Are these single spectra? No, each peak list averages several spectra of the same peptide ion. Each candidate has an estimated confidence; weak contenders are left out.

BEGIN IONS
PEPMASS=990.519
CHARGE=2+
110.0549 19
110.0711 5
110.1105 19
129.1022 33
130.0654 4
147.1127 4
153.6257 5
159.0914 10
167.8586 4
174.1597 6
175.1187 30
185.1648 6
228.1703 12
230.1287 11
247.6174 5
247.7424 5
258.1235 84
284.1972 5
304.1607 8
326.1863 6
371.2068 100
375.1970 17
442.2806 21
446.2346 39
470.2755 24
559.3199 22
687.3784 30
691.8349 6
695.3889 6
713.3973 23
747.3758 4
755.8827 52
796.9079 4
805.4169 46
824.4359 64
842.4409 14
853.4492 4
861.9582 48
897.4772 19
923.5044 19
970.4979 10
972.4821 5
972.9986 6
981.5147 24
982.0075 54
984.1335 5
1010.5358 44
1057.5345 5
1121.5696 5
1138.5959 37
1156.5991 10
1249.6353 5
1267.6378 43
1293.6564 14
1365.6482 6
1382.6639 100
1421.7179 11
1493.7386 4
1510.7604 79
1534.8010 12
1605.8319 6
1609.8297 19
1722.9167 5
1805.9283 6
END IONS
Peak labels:
m/z 110.07: imm H
m/z 159.09: imm W
m/z 175.12: y1
m/z 228.17: int. VK
m/z 230.13: a2
m/z 258.12: b2
m/z 284.20: int. ALV
m/z 304.16: y2
m/z 371.21: b3
m/z 375.20: y3
m/z 442.28: a4
m/z 446.23: y4
m/z 470.28: b4
m/z 559.32: y5
m/z 687.38: y6
m/z 691.83: y12++
m/z 695.39: b6-H2O
m/z 713.40: b6
m/z 747.38: y13-NH3++
m/z 755.88: y13++
m/z 796.91: y14-NH3++
m/z 805.42: y14++
m/z 824.44: y7
m/z 842.44: b7
m/z 853.45: y15-NH3++
m/z 861.96: y15++
m/z 897.48: y16++
m/z 923.50: y8
m/z 970.50: b8
m/z 981.51: precursor-H2O++
m/z 982.01: precursor-NH3++
m/z 1010.54: y9
m/z 1057.53: b9
m/z 1121.57: y10-NH3
m/z 1138.60: y10
m/z 1156.60: b10
m/z 1249.64: y11-H2O
m/z 1267.64: y11
m/z 1293.66: b11
m/z 1365.65: y12-NH3
m/z 1382.66: y12
m/z 1421.72: b12
m/z 1493.74: y13-NH3
m/z 1510.76: y13
m/z 1534.80: b13
m/z 1605.83: b14
m/z 1609.83: y14
m/z 1722.92: y15
m/z 1805.93: b16
Leading candidate: WALVKDEQSVHQIAAER - confident, 99%
Modifications: none
Calculated mass: 1979.0225 Da
Residues whose order the peaks leave open: none

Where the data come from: Origin (species): Escherichia coli. Fragmentation used: HCD.